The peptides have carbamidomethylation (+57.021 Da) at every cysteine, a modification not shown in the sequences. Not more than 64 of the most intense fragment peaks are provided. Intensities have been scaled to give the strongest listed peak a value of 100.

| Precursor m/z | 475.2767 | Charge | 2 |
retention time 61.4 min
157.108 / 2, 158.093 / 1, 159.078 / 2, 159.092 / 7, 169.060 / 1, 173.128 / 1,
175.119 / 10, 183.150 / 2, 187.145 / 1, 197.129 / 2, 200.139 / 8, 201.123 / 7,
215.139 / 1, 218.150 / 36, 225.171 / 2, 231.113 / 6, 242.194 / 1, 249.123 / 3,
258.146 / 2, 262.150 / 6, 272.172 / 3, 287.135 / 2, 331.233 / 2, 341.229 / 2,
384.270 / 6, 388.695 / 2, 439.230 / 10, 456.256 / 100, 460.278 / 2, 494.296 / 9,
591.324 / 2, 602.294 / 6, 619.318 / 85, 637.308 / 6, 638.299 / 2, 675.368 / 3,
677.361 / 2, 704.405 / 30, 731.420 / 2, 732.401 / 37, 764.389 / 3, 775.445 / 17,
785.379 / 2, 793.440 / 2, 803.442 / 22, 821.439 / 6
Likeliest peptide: RIADYIAK (99%)
Mods: none
Elemental formula: C43H72N12O12
Theoretical neutral mass: 948.5393 Da
Precursor mass error: -0.4 ppm
Matched intensity: 81%
Neutral mass: 948.539 Da
Order not fixed by the main ion series: I2-A3
Peaks accounted for:
ion	m/z
y2-H2O	200.139
y2-NH3	201.123
y2	218.150
a2	242.194
y3	331.233
b3	341.229
b4-NH3	439.230
b4	456.256
y4	494.296
a5	591.324
b5-NH3	602.294
b5	619.318
a6	704.405
b6	732.401
a7	775.445
y7	793.440
b7	803.442

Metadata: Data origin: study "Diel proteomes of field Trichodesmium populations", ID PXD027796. Protease: trypsin. Spectra from Q Exactive HF.